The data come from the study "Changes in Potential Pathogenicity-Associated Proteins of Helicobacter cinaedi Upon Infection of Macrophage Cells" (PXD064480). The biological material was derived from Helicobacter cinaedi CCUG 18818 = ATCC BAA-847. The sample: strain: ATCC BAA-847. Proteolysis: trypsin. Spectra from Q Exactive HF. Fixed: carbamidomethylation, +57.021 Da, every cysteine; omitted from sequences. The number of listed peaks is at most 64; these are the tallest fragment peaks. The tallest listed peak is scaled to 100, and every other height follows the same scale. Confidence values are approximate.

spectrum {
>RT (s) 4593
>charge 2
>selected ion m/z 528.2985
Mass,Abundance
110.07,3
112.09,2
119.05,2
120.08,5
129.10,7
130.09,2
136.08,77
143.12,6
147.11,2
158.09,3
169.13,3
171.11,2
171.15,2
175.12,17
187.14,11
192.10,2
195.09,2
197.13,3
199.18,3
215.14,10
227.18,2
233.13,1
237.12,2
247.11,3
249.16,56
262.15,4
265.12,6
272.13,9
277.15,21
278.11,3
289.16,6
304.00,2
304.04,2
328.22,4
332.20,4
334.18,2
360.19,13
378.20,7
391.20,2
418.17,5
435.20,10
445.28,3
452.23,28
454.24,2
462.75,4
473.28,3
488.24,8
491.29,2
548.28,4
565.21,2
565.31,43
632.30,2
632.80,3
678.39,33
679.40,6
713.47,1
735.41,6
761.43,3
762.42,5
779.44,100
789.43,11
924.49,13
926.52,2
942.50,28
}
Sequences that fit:
1. IYTLIYNR (prob. 99%)
Modified residues: none | Formula: C50H78N12O13 | Mass error: +1.2 ppm | Intensity explained: 83% | Backbone bonds with an ion: 7 of 7 | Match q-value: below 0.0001 | From protein: DNA topoisomerase 1 (topA, A0AAI8MMP3) | Organism: Helicobacter cinaedi
Annotation:
- 112.09: imm R-17
- 136.08: imm Y
- 158.09: y1-17
- 175.12: y1
- 187.14: TL-28 internal
- 197.13: TL-18 internal
- 199.18: LI-28 internal
- 215.14: TL internal
- 227.18: LI internal
- 237.12: YT-28 internal
- 247.11: YT-18 internal
- 249.16: a2
- 265.12: YT internal
- 272.13: y2-17
- 277.15: b2
- 278.11: YN internal
- 289.16: y2
- 328.22: TLI internal
- 360.19: b3-18
- 378.20: b3
- 391.20: IYN internal
- 435.20: y3-17
- 452.23: y3
- 462.75: y7-18^2
- 473.28: b4-18
- 491.29: b4
- 548.28: y4-17
- 565.31: y4
- 678.39: y5
- 761.43: y6-18
- 779.44: y6
- 924.49: y7-18
- 942.50: y7